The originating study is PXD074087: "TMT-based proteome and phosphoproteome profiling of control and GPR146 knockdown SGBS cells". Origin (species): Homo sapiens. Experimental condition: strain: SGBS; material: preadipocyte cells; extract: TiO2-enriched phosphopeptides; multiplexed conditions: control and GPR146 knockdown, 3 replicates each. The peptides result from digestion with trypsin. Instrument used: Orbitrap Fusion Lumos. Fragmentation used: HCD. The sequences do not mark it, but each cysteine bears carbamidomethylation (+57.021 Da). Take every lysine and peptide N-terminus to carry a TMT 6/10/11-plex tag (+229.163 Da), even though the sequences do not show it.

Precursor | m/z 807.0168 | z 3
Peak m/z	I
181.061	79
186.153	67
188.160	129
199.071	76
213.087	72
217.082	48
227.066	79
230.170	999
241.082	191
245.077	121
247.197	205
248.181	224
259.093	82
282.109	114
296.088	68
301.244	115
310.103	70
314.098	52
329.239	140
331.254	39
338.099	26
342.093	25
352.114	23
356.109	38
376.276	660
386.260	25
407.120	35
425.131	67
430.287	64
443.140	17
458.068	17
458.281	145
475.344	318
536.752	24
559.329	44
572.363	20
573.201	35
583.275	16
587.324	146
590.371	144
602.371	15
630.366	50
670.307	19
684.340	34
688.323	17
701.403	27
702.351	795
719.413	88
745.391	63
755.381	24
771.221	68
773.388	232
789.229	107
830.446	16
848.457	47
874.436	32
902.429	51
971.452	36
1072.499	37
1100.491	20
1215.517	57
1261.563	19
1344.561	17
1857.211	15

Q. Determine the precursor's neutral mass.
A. The neutral mass is 2418.029 Da, from (m/z − 1.00728) × 3.

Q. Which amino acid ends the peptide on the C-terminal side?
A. K, lysine.

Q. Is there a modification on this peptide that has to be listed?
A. Yes. On the peptide: phosphorylation on S7.

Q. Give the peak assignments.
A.
  376.28 y1
  475.34 y2
  590.37 y3
  719.41 y4
  848.46 y5
  329.24 b1
  458.28 b2
  587.32 b3
  702.35 b4
  773.39 b5
  902.43 b6
  572.36 y3-H2O
  701.40 y4-H2O
  830.45 y5-H2O
  684.34 b4-H2O
  755.38 b5-H2O
  971.45 b7-H3PO4
  1100.49 b8-H3PO4
  1215.52 b9-H3PO4
  1344.56 b10-H3PO4
  301.24 a1
  430.29 a2
  559.33 a3
  745.39 a5
  874.44 a6
  217.08 internal ED-CO
  227.07 internal ED-H2O
  241.08 internal EE-H2O
  245.08 internal ED
  259.09 internal EE
  230.17 intact tag

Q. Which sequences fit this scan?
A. VEEDAES(ph)EDEEEEDVK
Est. probability: 99%